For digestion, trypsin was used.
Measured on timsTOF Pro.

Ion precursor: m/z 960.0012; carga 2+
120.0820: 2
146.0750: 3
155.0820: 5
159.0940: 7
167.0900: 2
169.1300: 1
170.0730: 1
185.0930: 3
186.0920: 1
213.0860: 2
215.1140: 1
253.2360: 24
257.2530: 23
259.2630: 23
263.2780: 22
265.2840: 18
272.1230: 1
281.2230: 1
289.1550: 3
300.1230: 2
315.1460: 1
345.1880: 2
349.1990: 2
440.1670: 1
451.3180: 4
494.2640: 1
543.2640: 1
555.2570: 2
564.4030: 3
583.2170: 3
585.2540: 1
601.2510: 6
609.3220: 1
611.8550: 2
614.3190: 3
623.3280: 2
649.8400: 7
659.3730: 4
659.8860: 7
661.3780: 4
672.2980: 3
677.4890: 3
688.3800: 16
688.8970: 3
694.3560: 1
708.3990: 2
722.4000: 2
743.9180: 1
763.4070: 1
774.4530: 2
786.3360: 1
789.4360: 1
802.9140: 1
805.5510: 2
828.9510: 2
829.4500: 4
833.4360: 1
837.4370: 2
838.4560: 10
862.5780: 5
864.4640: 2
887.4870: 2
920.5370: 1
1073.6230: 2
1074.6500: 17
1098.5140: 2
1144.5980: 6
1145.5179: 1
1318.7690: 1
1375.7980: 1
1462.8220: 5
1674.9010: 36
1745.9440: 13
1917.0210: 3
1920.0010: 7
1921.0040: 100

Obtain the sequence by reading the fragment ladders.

A precursor at m/z 960.0012 with charge 2+ means a neutral mass of 1917.988 Da.

y series, reading in from the C-terminus, initial value water plus a proton (19.018):
y1 451.3180: +432.3002 = K(+304.21)
y2 564.4030: +113.0850 = L/I
y3 677.4890: +113.0860 = L/I
y4 805.5510: +128.0620 = Q
y5 862.5780: +57.0270 = G
y7 1074.6500: +212.0720 = possibly D + P (order not shown)
y9 1318.7690: +244.1190 = possibly F + P, or L/I + M (order not shown)
y10 1375.7980: +57.0290 = G
y11 1462.8220: +87.0240 = S
y13 1674.9010: +212.0790 = possibly D + P (order not shown)
y14 1745.9440: +71.0430 = A
Last y -> MH+ (whole peptide): 173.05 = M with the terminal +42.01

Result: [Acetyl]-MA[212.0790 Da]SG[244.1190 Da][212.0720 Da]GQLLK[TMTpro], incomplete where a mass is shown. Mass does not tell L from I, so L stands for either.

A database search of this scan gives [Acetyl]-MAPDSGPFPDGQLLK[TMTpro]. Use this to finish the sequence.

PD weighs 212.080, for the gap of 212.0790.
PF weighs 244.121, for the gap of 244.1190.
PD weighs 212.080, for the gap of 212.0720.
Its calculated mass is 1917.983 Da, and the precursor gives 1917.988.

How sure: 0.99
Annotated peaks:
- imm. F, 120.08
- y1, 451.32
- y2, 564.40
- b6-H2O, 583.22
- y9^2+, 659.89
- y3, 677.49
- y12^2+, 789.44
- y4, 805.55
- y13-H2O^2+, 828.95
- y13-NH3^2+, 829.45
- y5, 862.58
- y14-H2O^2+, 864.46
- y7, 1074.65
- y9, 1318.77
- y10, 1375.80
- y11, 1462.82
- y13, 1674.90
- y14, 1745.94